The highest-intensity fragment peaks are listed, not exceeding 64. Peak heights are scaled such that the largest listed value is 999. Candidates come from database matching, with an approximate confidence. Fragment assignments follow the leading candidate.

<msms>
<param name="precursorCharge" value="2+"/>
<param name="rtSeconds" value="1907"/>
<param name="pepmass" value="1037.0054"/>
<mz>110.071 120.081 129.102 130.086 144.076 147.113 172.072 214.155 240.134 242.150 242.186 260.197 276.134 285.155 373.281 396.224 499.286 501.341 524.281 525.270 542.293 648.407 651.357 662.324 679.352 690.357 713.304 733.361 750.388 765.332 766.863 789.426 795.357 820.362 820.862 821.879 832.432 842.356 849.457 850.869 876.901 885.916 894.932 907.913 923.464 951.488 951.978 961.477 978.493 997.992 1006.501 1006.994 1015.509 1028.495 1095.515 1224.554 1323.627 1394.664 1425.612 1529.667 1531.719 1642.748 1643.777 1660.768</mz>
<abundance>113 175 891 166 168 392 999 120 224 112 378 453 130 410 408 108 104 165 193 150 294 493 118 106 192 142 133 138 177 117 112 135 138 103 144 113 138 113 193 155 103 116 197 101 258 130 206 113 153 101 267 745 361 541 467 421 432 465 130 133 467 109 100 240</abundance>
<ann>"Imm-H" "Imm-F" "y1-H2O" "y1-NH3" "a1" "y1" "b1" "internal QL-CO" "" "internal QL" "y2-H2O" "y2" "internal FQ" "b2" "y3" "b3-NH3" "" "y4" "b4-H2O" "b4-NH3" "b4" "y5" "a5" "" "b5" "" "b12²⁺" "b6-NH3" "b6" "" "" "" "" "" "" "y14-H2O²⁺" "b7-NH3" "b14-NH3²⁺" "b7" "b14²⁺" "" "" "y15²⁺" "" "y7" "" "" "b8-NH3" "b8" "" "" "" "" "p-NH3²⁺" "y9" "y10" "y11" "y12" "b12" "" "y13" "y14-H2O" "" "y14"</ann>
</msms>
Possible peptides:
* (+43.01)-QLKEHAVEGDC(+57.02)DFQLLK - high
PTMs: carbamylation on the N-terminus and carbamidomethylation on C11; Molecular formula: C89H141N25O30S; Monoisotopic mass: 2071.9997 Da; Matched intensity: 76%; Protein match: Alpha-2-HS-glycoprotein (AHSG, P02765); Stretches of unproven order: G9-D10, C11-D12

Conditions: Sample species: Homo sapiens. The sample: material: urine; clinical group: healthy; extract: protein fraction (ultrafiltration retentate, digested); fraction: fraction 6; method: LC-MS/MS, Q Exactive. The fragmentation method was HCD.